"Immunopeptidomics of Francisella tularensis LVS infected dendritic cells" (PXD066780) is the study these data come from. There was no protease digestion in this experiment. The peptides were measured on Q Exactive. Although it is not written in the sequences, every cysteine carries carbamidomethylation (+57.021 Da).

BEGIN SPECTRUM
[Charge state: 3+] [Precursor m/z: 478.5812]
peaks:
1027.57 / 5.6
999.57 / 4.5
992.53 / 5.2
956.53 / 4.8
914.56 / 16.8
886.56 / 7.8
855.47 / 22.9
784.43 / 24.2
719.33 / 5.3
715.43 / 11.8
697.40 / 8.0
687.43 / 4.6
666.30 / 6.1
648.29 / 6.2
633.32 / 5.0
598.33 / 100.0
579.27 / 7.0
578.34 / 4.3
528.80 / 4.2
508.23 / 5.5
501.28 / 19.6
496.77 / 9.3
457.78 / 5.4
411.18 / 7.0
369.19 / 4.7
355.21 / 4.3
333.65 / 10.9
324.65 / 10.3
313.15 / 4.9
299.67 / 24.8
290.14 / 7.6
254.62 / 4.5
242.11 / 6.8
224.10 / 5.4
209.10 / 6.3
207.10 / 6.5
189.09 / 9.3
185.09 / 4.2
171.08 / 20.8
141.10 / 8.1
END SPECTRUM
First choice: APSWHASVPTRAGP (99%)
Formula: C64H96N20O18
Theoretical neutral mass: 1432.7211 Da
Precursor mass error: +0.4 ppm
Intensity explained: 64%
Cleavages seen: 7 of 13
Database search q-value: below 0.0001
Source protein: Disintegrin and metalloproteinase domain-containing protein 15 (Adam15, O88839)
Location: 180-193
Taxon: Mus musculus
Identified fragments:
| m/z | ion |
|---|---|
| 141.10 | a2+ |
| 185.09 | internal PS |
| 209.10 | internal HA |
| 290.14 | b5++ |
| 299.67 | y6++ |
| 355.21 | internal PTR |
| 411.18 | internal SWH |
| 496.77 | y10++ |
| 501.28 | y5+ |
| 508.23 | internal PSWH |
| 579.27 | b5+ |
| 598.33 | y6+ |
| 633.32 | y12++ |
| 666.30 | internal PSWHAS |
| 697.40 | y7+ |
| 719.33 | b7-H2O+ |
| 784.43 | y8+ |
| 855.47 | y9+ |
| 992.53 | y10+ |